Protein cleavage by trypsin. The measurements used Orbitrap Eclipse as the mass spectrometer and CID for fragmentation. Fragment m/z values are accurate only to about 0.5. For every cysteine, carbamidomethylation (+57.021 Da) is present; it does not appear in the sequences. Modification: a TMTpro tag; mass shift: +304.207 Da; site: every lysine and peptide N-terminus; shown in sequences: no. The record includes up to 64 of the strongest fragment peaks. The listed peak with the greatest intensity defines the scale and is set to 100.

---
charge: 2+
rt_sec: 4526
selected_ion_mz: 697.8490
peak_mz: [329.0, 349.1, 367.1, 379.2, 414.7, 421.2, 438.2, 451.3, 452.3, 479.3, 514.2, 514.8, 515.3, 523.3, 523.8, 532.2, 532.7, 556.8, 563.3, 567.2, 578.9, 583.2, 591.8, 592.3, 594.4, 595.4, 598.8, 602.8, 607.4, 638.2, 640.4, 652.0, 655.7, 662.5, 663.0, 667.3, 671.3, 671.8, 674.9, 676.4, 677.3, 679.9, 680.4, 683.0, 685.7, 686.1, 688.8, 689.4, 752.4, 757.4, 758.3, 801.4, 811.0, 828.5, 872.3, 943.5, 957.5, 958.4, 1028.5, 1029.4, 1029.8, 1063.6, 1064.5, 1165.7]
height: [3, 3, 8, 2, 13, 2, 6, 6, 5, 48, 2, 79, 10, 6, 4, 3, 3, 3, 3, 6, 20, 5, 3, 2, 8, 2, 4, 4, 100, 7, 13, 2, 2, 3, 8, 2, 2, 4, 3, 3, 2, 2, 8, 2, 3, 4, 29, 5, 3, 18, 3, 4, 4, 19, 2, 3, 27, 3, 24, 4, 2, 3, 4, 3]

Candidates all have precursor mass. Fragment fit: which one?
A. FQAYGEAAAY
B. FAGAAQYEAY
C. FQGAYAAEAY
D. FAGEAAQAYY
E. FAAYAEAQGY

E; FAAYAEAQGY. b and y ions matched to peaks: 3 for A, 4 for B, 4 for C, 5 for D and 14 for E.

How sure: 0.99
Assignments: y3 (367.1) | y4 (438.2) | y5 (567.2) | y6 (638.2) | y7 (801.4) | y8 (872.3) | y9 (943.5) | b1 (452.3) | b2 (523.3) | b3 (594.4) | b4 (757.4) | b5 (828.5) | b6 (957.5) | b7 (1028.5) | y3-H2O (349.1) | y4-NH3 (421.2) | precursor-H2O^2 (688.8) | b3 iso1 (595.4) | b4 iso1 (758.3) | b6 iso1 (958.4) | b7 iso1 (1029.4)